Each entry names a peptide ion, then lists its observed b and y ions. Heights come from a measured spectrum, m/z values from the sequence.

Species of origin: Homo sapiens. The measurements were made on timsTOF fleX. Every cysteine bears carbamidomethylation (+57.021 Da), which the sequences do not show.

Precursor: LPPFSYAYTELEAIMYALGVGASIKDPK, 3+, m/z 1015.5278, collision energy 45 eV
[914.531, 100.00] (y9)
[939.461, 74.22] (b8)
[1135.093, 68.16] (y21^2+)
[971.552, 57.57] (y10)
[817.453, 45.46] (y16^2+)
[815.462, 43.95] (y8)
[1084.636, 37.89] (y11)
[776.398, 16.66] (b7)

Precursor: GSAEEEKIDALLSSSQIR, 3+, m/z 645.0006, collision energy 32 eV
[1030.469, 100.00] (b10)
[959.432, 81.45] (b9)
[672.338, 70.02] (b13^2+)
[903.526, 60.01] (y8)
[1089.590, 50.00] (y10)
[938.487, 31.42] (y17^2+)
[1143.553, 17.14] (b11)

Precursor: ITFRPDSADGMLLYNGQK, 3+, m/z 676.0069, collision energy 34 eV
[1060.506, 100.00] (b10)
[956.965, 56.01] (y17^2+)
[1003.484, 54.39] (b9)
[966.508, 52.00] (y8)
[817.420, 49.61] (b7)
[722.383, 43.99] (y6)
[1191.546, 41.60] (b11)
[906.441, 36.79] (y16^2+)
[1023.529, 23.21] (y9)
[1209.593, 20.00] (y11)
[940.454, 11.20] (b17^2+)
[706.330, 10.40] (y13^2+)
[730.388, 8.00] (b6)
[835.467, 8.00] (y7)

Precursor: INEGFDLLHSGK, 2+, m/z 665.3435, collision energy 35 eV
[973.510, 100.00] (y9)
[1039.521, 25.39] (b9)
[1102.553, 15.52] (y10)
[916.489, 11.52] (y8)
[1183.574, 8.11] (b11)
[902.462, 5.99] (b8)
[1126.553, 2.82] (b10)

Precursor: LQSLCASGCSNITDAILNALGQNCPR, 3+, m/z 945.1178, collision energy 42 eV
[1196.544, 100.00] (y22^2+)
[731.325, 93.33] (y6)
[885.452, 40.00] (y16^2+)
[1029.489, 18.33] (y9)
[1178.493, 16.67] (b11)

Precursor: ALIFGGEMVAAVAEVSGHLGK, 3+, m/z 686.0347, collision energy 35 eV
[1067.584, 100.00] (y11)
[989.512, 55.71] (b10)
[897.479, 52.69] (y9)
[918.475, 27.49] (b9)
[936.488, 22.90] (y19^2+)
[1138.621, 22.90] (y12)
[879.946, 21.37] (y18^2+)
[819.407, 18.32] (b8)
[996.547, 16.03] (y10)
[598.331, 12.98] (y6)